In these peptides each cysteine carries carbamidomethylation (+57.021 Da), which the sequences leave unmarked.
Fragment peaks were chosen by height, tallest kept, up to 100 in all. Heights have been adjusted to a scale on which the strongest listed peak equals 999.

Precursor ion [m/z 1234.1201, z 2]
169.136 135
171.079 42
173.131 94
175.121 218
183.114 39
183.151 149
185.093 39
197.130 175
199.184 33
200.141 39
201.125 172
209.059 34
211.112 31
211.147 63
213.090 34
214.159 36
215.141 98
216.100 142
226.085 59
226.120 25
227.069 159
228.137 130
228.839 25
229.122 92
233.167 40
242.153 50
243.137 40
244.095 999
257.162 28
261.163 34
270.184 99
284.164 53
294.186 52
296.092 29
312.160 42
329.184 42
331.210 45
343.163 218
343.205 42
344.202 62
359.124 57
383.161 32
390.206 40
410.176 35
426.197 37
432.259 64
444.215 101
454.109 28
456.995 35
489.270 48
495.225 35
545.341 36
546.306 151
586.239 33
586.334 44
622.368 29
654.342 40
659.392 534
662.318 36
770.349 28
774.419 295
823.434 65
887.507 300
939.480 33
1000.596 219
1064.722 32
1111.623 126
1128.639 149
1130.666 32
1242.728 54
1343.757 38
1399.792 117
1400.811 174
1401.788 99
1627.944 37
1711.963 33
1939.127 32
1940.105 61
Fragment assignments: nothing assigned
Best match: none found
Observed mass: 2466.226 Da

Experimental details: Biological source: Borreliella burgdorferi. Sample details: strain: B31; time: stationary phase; method: Q Exactive.